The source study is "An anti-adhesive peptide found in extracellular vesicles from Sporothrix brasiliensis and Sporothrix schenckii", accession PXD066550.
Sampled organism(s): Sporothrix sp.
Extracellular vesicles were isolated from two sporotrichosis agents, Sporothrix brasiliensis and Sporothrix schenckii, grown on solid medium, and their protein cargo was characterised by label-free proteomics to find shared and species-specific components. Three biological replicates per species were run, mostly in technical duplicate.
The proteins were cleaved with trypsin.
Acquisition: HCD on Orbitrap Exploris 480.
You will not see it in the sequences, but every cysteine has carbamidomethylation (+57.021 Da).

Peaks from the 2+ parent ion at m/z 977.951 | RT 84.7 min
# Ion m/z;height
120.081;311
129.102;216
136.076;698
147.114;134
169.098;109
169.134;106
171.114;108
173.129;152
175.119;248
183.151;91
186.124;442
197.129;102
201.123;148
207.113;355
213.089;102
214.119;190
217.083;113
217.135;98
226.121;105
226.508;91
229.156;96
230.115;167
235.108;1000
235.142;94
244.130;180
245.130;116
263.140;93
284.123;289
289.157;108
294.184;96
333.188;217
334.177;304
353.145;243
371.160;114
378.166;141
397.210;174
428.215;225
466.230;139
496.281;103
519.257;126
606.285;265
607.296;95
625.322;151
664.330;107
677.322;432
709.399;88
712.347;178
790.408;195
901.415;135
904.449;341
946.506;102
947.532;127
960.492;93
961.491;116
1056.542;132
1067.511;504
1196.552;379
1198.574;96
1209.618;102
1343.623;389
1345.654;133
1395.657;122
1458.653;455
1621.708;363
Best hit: YAVYDFEYNLASGEGTR
Est. probability: 0.99
Other candidates: -
Formula: C88H123N21O30; Calculated monoisotopic mass: 1953.8745 Da; Matched intensity: 53%; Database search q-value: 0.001; Residues the ladder does not order: Y1-A2, G13-E14, G15-T16
Ion assignments: y(1) (175.12); y(3) (333.19); y(5) (519.26); y(6) (606.29); y(7) (677.32); y(8) (790.41); y(9) (904.45); y(10) (1067.51); y(11) (1196.55); y(12) (1343.62); y(13) (1458.65); y(14) (1621.71); b(2) (235.11); b(3) (334.18); a(2) (207.11); internal AV (171.11); internal VY (263.14); internal VYD (378.17); imm(F) (120.08); imm(Y) (136.08)